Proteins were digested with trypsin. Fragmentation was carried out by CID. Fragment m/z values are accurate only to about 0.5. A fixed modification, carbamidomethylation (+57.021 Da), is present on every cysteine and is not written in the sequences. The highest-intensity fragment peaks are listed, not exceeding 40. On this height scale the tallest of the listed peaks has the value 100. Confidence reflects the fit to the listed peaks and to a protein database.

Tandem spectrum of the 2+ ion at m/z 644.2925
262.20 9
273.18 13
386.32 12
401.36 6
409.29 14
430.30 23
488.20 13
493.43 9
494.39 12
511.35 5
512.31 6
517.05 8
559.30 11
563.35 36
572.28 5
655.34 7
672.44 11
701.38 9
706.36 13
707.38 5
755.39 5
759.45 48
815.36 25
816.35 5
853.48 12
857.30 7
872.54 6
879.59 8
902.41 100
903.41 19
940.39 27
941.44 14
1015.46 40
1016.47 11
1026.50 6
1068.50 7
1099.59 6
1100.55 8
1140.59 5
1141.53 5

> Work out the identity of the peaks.
y2 at 262.20, y3 at 409.29, y4 at 572.28, y5 at 701.38, y6 at 815.36, y7 at 902.41, y8 at 1015.46, b3 at 273.18, b4 at 386.32, b9 at 1026.50, b10 at 1141.53, y9-H2O++ at 563.35, a6 at 559.30, y6 isotope at 816.35, y7 isotope at 903.41, y8 isotope at 1016.47

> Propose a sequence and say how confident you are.
SGQISNEYFDK - fairly confident